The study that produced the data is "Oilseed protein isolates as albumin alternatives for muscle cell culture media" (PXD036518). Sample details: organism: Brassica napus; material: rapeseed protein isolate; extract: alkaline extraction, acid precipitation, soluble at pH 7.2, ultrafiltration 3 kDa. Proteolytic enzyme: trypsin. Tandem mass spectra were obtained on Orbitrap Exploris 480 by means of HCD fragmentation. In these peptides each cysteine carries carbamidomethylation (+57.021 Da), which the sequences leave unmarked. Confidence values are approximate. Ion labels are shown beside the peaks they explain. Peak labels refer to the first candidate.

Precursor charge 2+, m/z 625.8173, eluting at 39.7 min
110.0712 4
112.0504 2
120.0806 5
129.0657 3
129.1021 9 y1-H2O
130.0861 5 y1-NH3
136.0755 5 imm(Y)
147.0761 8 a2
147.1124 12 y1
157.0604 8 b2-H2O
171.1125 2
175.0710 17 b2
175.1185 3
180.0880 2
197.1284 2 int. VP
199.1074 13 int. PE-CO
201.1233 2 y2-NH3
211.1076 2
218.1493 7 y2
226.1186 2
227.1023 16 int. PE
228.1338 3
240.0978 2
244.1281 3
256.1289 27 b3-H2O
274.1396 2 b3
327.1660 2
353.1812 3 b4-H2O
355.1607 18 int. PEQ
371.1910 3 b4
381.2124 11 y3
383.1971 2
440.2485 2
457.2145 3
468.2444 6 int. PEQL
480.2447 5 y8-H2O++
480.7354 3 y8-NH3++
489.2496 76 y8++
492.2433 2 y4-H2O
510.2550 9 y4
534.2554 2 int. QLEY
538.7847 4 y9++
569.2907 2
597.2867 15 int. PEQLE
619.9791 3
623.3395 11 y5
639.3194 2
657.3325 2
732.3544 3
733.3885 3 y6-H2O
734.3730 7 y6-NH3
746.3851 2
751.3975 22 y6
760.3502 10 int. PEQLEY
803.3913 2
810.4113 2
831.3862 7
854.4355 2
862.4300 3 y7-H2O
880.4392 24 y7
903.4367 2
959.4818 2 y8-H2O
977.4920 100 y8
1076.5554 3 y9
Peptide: SSVPEQLEYAK
Estimated confidence: 99%
Competing matches: n/a
Molecular formula: C55H87N13O20 | Calculated monoisotopic mass: 1249.6190 Da | Precursor mass error: +0.8 ppm | Explained intensity: 87% | Backbone bonds with an ion: 9 of 10 | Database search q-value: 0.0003 | Precursor neutral mass: 1249.620 Da | Order not shown by the fragments: none